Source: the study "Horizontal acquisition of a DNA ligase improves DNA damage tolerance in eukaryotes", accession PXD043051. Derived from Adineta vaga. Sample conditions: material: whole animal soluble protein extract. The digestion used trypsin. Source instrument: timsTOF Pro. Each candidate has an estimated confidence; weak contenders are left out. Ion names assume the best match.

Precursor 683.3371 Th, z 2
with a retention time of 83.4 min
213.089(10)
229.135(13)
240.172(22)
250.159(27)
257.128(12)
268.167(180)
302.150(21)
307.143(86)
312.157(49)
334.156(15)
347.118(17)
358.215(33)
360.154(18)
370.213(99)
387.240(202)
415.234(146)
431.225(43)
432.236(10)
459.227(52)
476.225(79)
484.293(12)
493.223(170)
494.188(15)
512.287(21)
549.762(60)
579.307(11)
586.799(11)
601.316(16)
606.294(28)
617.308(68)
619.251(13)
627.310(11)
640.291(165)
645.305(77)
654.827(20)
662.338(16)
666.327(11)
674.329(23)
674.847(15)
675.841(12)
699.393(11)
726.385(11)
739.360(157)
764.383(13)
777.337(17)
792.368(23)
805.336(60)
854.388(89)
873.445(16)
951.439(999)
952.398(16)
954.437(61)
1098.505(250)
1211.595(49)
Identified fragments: 951.439 -> y7; 1098.505 -> y8; 387.240 -> a4; 268.167 -> b3; 493.223 -> y3; 640.291 -> y4; 739.360 -> y5; 415.234 -> b4; 854.388 -> y6; 307.143 -> y2; 476.225 -> y7++; 645.305 -> int(PDVFW); 805.336 -> int(PDVFWC(cam)); 549.762 -> y8++; 459.227 -> int(FPDV); 1211.595 -> y9; 312.157 -> int(PDV); 358.215 -> int(PLF); 606.294 -> y9++; 250.159 -> b3-H2O; 674.329 -> prec-H2O++; 240.172 -> a3; 512.287 -> b5; 654.827 -> y10++; 360.154 -> int(FPD); 347.118 -> int(WC(cam)); 873.445 -> b8; 334.156 -> int(FW); 494.188 -> int(FWC(cam)); 484.293 -> a5; 627.310 -> b6; 726.385 -> b7; 213.089 -> int(PD)
Interpretation: GPLFPDVFWC(cam)K 99%
PTMs: carbamidomethylation on C10 | Molecular formula: C67H92N14O15S | Precursor mass error: +0.7 ppm | Observed mass: 1364.660 Da